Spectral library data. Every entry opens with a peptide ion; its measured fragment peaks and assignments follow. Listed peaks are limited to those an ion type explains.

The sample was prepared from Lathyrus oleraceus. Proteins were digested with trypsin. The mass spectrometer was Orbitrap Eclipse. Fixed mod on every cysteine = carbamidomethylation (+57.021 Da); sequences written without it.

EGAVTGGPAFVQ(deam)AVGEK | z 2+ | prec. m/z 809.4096
129.102 (55) (y1-H2O)
143.118 (64) (int AV-CO)
147.113 (52) (y1)
169.060 (90) (b2-H2O)
171.113 (44) (int AV)
173.128 (40) (int VT-CO)
187.071 (140) (b2)
201.123 (74) (int VT)
212.103 (158) (int GGP)
240.098 (152) (b3-H2O)
258.108 (389) (b3)
329.182 (165) (a4)
333.177 (182) (y3)
339.166 (61) (b4-H2O)
357.177 (92) (b4)
432.245 (117) (y4)
440.215 (140) (b5-H2O)
458.225 (43) (b5)
503.282 (205) (y5)
523.781 (106) (y10(2+))
544.276 (42) (int PAFVQ(deam))
552.293 (42) (y11(2+))
554.260 (63) (b7-H2O)
615.314 (59) (int PAFVQ(deam)A)
631.330 (47) (y13(2+))
632.327 (205) (y6)
731.395 (241) (y7)
800.410 (53) (p-H2O(2+))
878.464 (201) (y8)
887.423 (61) (b10)
949.499 (70) (y9)
1046.553 (507) (y10)
1103.574 (385) (y11)
1160.597 (926) (y12)
1243.630 (41) (y13-H2O)
1261.645 (1000) (y13)
1360.710 (74) (y14)
Confidence: 99%